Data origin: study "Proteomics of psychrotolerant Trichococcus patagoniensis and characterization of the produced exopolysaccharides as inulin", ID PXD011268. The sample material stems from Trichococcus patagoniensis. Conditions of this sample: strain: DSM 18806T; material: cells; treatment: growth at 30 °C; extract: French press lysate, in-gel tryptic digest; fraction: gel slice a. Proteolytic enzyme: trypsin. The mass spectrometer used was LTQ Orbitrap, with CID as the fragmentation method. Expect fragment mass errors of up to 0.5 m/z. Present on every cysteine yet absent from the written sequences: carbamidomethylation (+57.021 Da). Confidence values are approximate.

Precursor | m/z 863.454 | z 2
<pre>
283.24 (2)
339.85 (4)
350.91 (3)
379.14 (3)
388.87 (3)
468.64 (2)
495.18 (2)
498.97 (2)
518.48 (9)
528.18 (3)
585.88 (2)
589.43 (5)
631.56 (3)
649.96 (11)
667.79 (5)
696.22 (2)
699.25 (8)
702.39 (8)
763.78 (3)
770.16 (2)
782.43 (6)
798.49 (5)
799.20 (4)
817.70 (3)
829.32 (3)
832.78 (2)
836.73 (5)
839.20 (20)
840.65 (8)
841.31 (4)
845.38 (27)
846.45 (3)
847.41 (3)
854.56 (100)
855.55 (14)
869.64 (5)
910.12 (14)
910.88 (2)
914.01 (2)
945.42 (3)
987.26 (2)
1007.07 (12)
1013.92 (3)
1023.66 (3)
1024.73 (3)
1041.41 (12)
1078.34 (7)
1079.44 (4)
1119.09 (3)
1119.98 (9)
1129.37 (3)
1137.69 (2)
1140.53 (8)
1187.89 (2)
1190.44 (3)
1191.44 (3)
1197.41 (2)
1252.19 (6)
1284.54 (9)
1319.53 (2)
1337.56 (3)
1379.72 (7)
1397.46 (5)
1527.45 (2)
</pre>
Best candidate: QAELGSVMAHLAETLR
Posterior probability: 99%
Lower-ranked matches: none close
Chemical formula: C73H124N22O24S
Calculated monoisotopic mass: 1724.8880 Da
Cleavages seen: 10 of 15
Protein match: Methionine--tRNA ligase (metG, A0A2T5IPC9)
Residues: 452-467
Observed mass: 1724.893 Da
Residues the ladder does not order: Q1-A2, G5-S6, L11-A12, T14-R16
Labelled peaks: 854.56 -> parent-H2O++, 839.20 -> y(7), 910.12 -> y(8), 1041.41 -> y(9), 1284.54 -> y(12), 518.48 -> y(4), 1140.53 -> y(10), 702.39 -> y(6), 699.25 -> y(13)++, 1379.72 -> y(13)-H2O, 1337.56 -> b(13), 1190.44 -> b(12)-H2O, 763.78 -> y(14)++, 1319.53 -> b(13)-H2O